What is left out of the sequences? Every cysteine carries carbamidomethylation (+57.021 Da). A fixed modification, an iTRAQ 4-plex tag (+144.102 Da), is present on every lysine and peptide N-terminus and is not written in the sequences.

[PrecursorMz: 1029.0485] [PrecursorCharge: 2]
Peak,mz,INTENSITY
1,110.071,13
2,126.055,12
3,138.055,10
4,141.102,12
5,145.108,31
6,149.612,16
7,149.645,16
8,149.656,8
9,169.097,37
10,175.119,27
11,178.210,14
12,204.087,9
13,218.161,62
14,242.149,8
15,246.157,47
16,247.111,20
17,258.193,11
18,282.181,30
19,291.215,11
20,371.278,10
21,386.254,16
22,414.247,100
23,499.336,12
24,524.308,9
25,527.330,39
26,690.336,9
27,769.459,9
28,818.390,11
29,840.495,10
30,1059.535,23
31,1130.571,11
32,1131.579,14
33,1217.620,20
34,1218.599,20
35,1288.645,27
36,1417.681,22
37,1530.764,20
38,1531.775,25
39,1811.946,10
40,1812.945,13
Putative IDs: {"TPAILEASAGAIQNLCAGR": "almost certain"}
PTMs: only the fixed ones
Mass error: -1.6 ppm
Share of listed intensity explained: 77%
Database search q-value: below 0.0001
Precursor neutral mass: 2056.082 Da
Order not fixed by the main ion series: P2-A3, G10-I12, N14-G18
Fragment matches: PA-CO internal 141.102, cleaved tag 145.108, PA internal 169.097, y1 175.119, a1 218.161, IQ internal 242.149, b1 246.157, PAI internal 282.181, a3 386.254, b3 414.247, a4 499.336, PAILE internal 524.308, b4 527.330, y6 690.336, b6 769.459, y7 818.390, b7 840.495, y10 1059.535, y11 1130.571, y11 iso1 1131.579, y13 1288.645, y14 1417.681, y15 1530.764, y15 iso1 1531.775, y18 1811.946, y18 iso1 1812.945

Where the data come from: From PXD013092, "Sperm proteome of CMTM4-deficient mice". Sample origin: Mus musculus. Sample conditions: material: sperm; itraq mix: Cmtm4 knockout and wild type. Proteins were proteolysed with trypsin. Run on Q Exactive.